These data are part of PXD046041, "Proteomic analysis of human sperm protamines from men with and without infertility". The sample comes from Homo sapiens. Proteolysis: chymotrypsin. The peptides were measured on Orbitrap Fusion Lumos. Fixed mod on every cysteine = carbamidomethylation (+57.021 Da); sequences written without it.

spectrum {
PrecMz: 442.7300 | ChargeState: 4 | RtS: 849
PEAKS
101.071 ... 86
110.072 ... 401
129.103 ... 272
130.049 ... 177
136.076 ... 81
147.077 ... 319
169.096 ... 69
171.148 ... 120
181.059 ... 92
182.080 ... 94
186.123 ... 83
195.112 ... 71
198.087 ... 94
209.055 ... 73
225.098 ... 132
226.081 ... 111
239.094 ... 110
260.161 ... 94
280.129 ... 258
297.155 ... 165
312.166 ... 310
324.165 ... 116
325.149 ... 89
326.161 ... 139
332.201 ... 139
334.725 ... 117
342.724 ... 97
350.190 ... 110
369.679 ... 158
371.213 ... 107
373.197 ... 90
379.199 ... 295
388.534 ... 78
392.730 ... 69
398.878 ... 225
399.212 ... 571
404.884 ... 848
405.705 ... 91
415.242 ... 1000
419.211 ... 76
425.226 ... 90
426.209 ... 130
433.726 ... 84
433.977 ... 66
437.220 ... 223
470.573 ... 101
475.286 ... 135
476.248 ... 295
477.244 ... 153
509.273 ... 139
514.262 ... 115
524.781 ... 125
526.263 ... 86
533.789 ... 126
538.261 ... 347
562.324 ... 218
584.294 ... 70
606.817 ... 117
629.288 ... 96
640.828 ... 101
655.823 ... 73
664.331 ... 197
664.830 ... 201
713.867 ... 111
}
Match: QNVVDVREEHSSKLQ
Certainty: 99%
Mods: none
Chemical formula: C73H122N24O27
Precursor mass error: -0.1 ppm
Matched intensity: 42%
Cleavages seen: 9 of 14
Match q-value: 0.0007
Source protein: Semenogelin-2 (SEMG2, Q02383)
Residues: 221-235
Observed mass: 1766.891 Da
Termini: one end was not made by the enzyme
Order not shown by the fragments: Q1-N2, V6-E9, S12-K13
Interpreted peaks: 101.071 -> a(1), 110.072 -> imm. H, 130.049 -> y(1)-NH3, 147.077 -> y(1), 225.098 -> b(2)-H2O, 226.081 -> b(2)-NH3, 260.161 -> y(2), 324.165 -> b(3)-H2O, 325.149 -> b(3)-NH3, 350.190 -> y(6)++, 404.884 -> y(10)+++, 405.705 -> y(7)-H2O++, 475.286 -> y(4), 476.248 -> y(12)+++, 509.273 -> y(13)+++, 514.262 -> internal VREE, 526.263 -> b(9)-H2O++, 538.261 -> b(5)-H2O, 562.324 -> y(5), 606.817 -> y(10)++, 655.823 -> y(11)-NH3++, 664.331 -> y(11)++, 664.830 -> y(11)++ iso1, 713.867 -> y(12)++